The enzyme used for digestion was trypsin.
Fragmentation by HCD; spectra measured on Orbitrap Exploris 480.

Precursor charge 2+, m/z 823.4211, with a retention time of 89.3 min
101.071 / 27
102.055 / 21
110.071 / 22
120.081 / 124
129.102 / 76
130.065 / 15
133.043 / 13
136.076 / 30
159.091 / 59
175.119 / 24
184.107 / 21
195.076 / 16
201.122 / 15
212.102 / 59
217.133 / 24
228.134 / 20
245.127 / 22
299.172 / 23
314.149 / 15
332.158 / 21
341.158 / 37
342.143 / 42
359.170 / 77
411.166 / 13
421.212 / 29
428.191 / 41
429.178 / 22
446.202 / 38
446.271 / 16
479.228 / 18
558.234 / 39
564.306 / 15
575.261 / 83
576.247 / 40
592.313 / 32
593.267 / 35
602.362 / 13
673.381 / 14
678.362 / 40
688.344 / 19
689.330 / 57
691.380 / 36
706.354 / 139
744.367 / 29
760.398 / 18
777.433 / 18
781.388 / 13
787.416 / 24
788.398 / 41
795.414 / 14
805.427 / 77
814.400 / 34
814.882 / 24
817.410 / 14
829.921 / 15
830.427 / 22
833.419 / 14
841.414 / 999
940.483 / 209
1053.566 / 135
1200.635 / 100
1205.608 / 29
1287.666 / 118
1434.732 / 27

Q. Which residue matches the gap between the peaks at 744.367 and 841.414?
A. Difference 97.047, in line with proline (P) (residue mass 97.053).

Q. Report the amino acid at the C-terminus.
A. That is arginine (R).

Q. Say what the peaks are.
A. y1 +R at 175.119, y6 at 744.367, y7 +P at 841.414, y7++ at 421.212, y8 +V at 940.483, y9 +L at 1053.566, y10 +F at 1200.635, y11 +S at 1287.666, y12 +F at 1434.732, b2 +NP at 212.102, b3 +F at 359.170, b4 +S at 446.202, b5 +F at 593.267, b6 +L at 706.354, b7 +V at 805.427, y10-NH3++ at 592.313, b2-NH3 at 195.076, b3-H2O at 341.158, b3-NH3 at 342.143, b4-H2O at 428.191, b4-NH3 at 429.178, b5-H2O at 575.261, b5-NH3 at 576.247, b6-H2O at 688.344, b6-NH3 at 689.330, b7-H2O at 787.416, b7-NH3 at 788.398, a2 at 184.107, a6 at 678.362, a7 at 777.433, int(PF-CO) at 217.133, int(PF) at 245.127, int(PFS-H2O) at 314.149, int(PFS) at 332.158, int(PFSF) at 479.228, int(PFSFLV) at 691.380, immonium Q at 101.071, immonium E at 102.055, immonium F at 120.081

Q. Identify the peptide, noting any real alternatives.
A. NPFSFLVPPQESQR (prob. 0.99)

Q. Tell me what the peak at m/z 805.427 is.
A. m/z 805.427, ion b7, the first 7 residues (NPFSFLV), charge 1+.

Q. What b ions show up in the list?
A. b2, b3, b4, b5, b6 and b7.

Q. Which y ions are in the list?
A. y1, y6, y7, y8, y9, y10, y11 and y12.

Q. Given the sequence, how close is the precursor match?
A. The calculated m/z is 823.4203, so the error is +1.0 ppm.